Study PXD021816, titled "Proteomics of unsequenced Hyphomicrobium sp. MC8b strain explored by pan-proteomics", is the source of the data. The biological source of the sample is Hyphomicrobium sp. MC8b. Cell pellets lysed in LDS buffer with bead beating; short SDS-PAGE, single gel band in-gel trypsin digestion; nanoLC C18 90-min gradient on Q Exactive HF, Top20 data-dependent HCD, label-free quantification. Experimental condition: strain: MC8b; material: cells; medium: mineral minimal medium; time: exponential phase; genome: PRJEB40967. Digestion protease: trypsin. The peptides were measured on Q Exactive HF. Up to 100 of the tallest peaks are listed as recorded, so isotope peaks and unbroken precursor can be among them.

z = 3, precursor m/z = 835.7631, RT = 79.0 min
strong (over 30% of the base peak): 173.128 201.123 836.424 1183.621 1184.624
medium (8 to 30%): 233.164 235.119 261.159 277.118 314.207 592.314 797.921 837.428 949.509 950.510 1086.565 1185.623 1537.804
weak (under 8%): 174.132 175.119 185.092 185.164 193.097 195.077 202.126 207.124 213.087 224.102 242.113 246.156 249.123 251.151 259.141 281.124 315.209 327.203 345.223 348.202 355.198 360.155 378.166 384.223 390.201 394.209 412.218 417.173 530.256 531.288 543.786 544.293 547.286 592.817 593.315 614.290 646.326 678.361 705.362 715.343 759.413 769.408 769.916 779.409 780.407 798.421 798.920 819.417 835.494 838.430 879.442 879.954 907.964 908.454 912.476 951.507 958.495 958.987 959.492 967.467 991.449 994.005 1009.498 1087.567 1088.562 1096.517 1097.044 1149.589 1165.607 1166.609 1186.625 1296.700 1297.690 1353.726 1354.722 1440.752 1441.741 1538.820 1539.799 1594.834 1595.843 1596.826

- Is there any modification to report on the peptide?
  Modifications to report: none.

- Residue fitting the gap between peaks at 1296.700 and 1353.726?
  Taking the difference yields 57.026, in agreement with glycine (G), residue mass 57.021.

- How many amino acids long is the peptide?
  Residue count: 24.

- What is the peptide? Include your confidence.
  1) TVLFETGYGPSGLPHIGTFGEVAR, 0.99

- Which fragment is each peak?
  175.119 is y1, 246.156 is y2, 345.223 is y3, 531.288 is y5, 678.361 is y6, 779.409 is y7, 390.201 is y7^2+, 949.509 is y9, 1086.565 is y10, 543.786 is y10^2+, 1183.621 is y11, 592.314 is y11^2+, 1296.700 is y12, 1353.726 is y13, 1440.752 is y14, 1537.804 is y15, 769.408 is y15^2+, 1594.834 is y16, 797.921 is y16^2+, 879.442 is y17^2+, 907.964 is y18^2+, 958.495 is y19^2+, 201.123 is b2, 314.207 is b3, 1165.607 is y11-18, 1166.609 is y11-17, 173.128 is a2, 185.092 is int(PS), 207.124 is int(PH-28), 224.102 is int(GPS-18), 233.164 is int(LF-28), 235.119 is int(PH), 242.113 is int(GPS), 249.123 is int(TF), 251.151 is int(HI), 261.159 is int(LF), 277.118 is int(FE), 348.202 is int(LPH), 355.198 is int(PSGL), 360.155 is int(FET-18), 378.166 is int(FET), 174.132 is a2 isotope, 202.126 is b2 isotope, 315.209 is b3 isotope, 544.293 is y10^2+ isotope, 592.817 is y11^2+ isotope, 593.315 is y11^2+ 2nd isotope, 769.916 is y15^2+ isotope, 780.407 is y7 isotope, 798.421 is y16^2+ isotope, 798.920 is y16^2+ 2nd isotope, 950.510 is y9 isotope, 951.507 is y9 2nd isotope, 1087.567 is y10 isotope, 1088.562 is y10 2nd isotope, 1184.624 is y11 isotope, 1185.623 is y11 2nd isotope, 1186.625 is y11 3rd isotope, 1354.722 is y13 isotope, 1538.820 is y15 isotope, 1595.843 is y16 isotope